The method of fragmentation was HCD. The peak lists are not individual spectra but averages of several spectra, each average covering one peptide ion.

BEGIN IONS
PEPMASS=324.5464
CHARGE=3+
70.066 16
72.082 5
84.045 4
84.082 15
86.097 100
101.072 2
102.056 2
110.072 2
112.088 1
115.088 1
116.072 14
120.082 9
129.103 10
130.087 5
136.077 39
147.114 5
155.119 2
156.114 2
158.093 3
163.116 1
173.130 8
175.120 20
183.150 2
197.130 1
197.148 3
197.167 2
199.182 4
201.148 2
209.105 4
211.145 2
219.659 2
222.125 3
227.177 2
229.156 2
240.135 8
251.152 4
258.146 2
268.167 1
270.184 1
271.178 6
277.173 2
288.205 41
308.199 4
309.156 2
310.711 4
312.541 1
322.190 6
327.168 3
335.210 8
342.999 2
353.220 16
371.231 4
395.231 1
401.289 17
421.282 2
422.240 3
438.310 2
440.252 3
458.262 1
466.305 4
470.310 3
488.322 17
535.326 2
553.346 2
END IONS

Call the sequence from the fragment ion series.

Neutral precursor mass: 970.617 Da, from m/z 324.5464 at charge 3+.

The y-ion series, read from the C-terminus, with a start of 19.018 (water plus a proton):
y1 175.120: +156.102 = R
y2 288.205: +113.085 = L/I
y3 401.289: +113.084 = L/I
y4 488.322: +87.033 = S
From the final y ion to the whole peptide (MH+): 483.30 = a gap, left open

b ladder from the N-terminus, baseline proton = 1.007:
b2 258.146: +257.139 = perhaps E + K, or R + T (order unknown)
b3 371.231: +113.085 = L/I

Between the cleavages of b 371.231 and y 488.322, by the precursor mass: 113.08 = L/I

The steps fix (257.139 Da)LLSLLR, where a mass stands for residues that they leave open. L = Leu or Ile.

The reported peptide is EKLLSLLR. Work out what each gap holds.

257.139 Da is EK, whose residues add up to 257.138.
Calculated mass 970.618 Da; observed 970.617 Da.

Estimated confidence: 99%
Matched peaks:
84.045,imm E-H2O
84.082,imm K-NH3
86.097,imm L/I
102.056,a1
112.088,imm R-NH3
158.093,y1-NH3
175.120,y1
199.182,internal LL-CO
201.148,y3++
227.177,internal LL
240.135,b2-H2O
258.146,b2
271.178,y2-NH3
277.173,b5-H2O++
288.205,y2
353.220,b3-H2O
371.231,b3
401.289,y3
466.305,b4-H2O
470.310,y4-H2O
488.322,y4